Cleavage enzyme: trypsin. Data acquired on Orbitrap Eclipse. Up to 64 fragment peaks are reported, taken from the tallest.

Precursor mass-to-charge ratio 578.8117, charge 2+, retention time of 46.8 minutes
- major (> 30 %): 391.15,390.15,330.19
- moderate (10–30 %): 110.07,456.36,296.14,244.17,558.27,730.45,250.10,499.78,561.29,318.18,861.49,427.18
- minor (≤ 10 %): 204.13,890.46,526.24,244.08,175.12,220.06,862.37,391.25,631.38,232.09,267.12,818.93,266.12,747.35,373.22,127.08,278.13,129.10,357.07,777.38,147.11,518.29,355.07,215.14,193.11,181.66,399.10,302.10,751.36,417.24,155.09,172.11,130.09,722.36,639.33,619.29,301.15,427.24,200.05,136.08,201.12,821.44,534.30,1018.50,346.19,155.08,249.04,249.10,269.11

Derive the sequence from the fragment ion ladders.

Precursor record: m/z 578.8117 | charge 2+ | neutral mass 1155.609 Da.

Reading from the C-terminal end, the y series starts at water plus a proton (19.018):
y1 147.11: +128.09 = K
y2 204.13: +57.02 = G
y3 318.18: +114.05 = N
y4 417.24: +99.06 = V
y5 518.29: +101.05 = T
y6 631.38: +113.09 = L/I
y7 730.45: +99.07 = V
y8 861.49: +131.04 = M
Going from the last y ion to the whole peptide (MH+): 295.13 = a gap that this step does not resolve

b series | from N-terminus | start H+ (1.007):
b 296.14: +295.13 = a gap that this step does not resolve
b 427.18: +131.04 = M
b 526.24: +99.06 = V
b 639.33: +113.09 = L/I

These singly charged ions give only part of the sequence: <295.13>MVLTVNGK. Mass does not tell L from I, so L stands for either.

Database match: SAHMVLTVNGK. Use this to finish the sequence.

SAH accounts for the 295.13 gap (calc. 295.128).
The whole peptide comes to 1155.607 Da, against 1155.609 measured.

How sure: near certain, 99%
Interpreted peaks: 110.07 -> imm. H, 129.10 -> y(1)-18, 130.09 -> y(1)-17, 147.11 -> y(1), 204.13 -> y(2), 278.13 -> b(3)-18, 296.14 -> b(3), 301.15 -> y(3)-17, 318.18 -> y(3), 417.24 -> y(4), 427.18 -> b(4), 499.78 -> y(9)^2, 518.29 -> y(5), 526.24 -> b(5), 631.38 -> y(6), 639.33 -> b(6), 722.36 -> b(7)-18, 730.45 -> y(7), 821.44 -> b(8)-18, 861.49 -> y(8)
Probable second peptide in the scan: M[+15.9949]FDQMDTPR [z=2] - 175.12 -> y(1), 373.22 -> y(3), 619.29 -> y(5), 747.35 -> y(6), 862.37 -> y(7)